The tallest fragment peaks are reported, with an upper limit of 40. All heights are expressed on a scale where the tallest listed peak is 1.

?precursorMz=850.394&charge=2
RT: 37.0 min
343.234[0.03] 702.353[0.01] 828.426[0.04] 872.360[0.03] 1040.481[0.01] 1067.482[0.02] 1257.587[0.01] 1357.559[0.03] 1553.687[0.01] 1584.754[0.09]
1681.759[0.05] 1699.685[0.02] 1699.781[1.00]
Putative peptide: DQGWGGRDPVC(+57.02)EPVK [0.90]
Formula: C72H110N22O24S
Explained intensity: 91%
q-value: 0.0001
Source protein: Membrane cofactor protein-like isoform X2 (LOC109053991, A0A9R0ASX9)
Residues: 304-318
Neutral mass: 1698.773 Da
Order not fixed by the main ion series: Q2-D8, P9-E12, P13-V14
Peak identities: 343.23 is y3; 828.43 is y7; 872.36 is b8; 1357.56 is b12; 1553.69 is b14; 1584.75 is y14; 1699.78 is p

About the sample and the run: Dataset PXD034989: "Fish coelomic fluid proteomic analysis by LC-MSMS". For digestion, trypsin was used. Spectrometer: timsTOF Pro.